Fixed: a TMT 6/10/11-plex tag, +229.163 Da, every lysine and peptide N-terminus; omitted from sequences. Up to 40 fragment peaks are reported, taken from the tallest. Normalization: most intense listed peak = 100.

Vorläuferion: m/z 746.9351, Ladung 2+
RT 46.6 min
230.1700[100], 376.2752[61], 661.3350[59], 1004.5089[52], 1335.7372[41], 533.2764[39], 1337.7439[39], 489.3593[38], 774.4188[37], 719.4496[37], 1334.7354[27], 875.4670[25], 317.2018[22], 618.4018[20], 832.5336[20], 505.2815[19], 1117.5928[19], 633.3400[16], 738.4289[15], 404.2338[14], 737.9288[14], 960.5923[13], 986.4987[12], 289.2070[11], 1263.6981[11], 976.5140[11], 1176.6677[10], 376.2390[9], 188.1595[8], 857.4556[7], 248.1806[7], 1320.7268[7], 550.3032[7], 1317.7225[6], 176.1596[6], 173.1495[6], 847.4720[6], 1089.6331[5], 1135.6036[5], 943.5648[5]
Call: SSEQLTEIK, probability 99%
Modified residues: only the fixed ones; Chemical formula: C59[13C]8H115N13[15N]2O22; Calculated mass: 1491.8550 Da; Mass error: +0.4 ppm; Matched intensity: 80%; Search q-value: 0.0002; Species: Drosophila melanogaster; Precursor neutral mass: 1491.856 Da
Peak identities: cleaved tag (230.1700), a1 (289.2070), b1 (317.2018), a2 (376.2390), y1 (376.2752), b2 (404.2338), y2 (489.3593), a3 (505.2815), b3 (533.2764), y3 (618.4018), a4 (633.3400), b4 (661.3350), y4 (719.4496), prec-H2O++ (737.9288), prec-H2O++ 13C (738.4289), b5 (774.4188), y5 (832.5336), a6 (847.4720), b6-H2O (857.4556), b6 (875.4670), y6-NH3 (943.5648), y6 (960.5923), a7 (976.5140), b7-H2O (986.4987), b7 (1004.5089), y7 (1089.6331), b8 (1117.5928), y8 (1176.6677)

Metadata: Organism(s): Drosophila melanogaster. Sample details: run type: fraction series; strain: w1118; material: thorax (skeletal muscle), male; mixed conditions: age 1 week and 8 weeks; fraction: 8. The sample was digested using trypsin. Run on Orbitrap Fusion, fragmented with HCD.